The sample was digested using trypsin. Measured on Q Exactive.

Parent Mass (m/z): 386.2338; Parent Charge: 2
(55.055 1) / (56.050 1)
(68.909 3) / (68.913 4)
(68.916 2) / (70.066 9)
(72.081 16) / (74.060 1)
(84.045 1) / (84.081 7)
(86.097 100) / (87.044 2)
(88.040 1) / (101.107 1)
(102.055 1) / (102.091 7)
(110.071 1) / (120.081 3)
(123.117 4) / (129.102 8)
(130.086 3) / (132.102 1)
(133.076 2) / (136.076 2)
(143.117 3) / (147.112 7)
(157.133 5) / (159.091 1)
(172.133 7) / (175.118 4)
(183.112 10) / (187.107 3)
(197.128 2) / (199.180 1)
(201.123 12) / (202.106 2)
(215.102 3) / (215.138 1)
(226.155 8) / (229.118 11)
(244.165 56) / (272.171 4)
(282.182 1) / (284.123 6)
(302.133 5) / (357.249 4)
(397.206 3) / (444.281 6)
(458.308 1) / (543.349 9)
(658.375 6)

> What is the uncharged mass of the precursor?
Taking the proton mass 1.00728 off the m/z and then multiplying by 2 gives 770.453 Da.

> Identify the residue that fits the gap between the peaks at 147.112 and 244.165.
The distance between the peaks is 97.053, which fits the residue mass of proline (P), 97.053.

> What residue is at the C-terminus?
K (lysine).

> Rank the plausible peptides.
LDVSLPK - 0.99

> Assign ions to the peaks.
y1+	147.112
y2+	244.165
y3+	357.249
y4+	444.281
y5+	543.349
y6+	658.375
b2+	229.118
y1-H2O+	129.102
y1-NH3+	130.086
y2-H2O+	226.155
b4-H2O+	397.206
a2+	201.123
int. VS	187.107
int. DV	215.102
int. DVS-H2O	284.123
int. DVS	302.133
imm. P	70.066
imm. V	72.081
imm. K-NH3	84.081
imm. L/I	86.097
imm. D	88.040
imm. K	101.107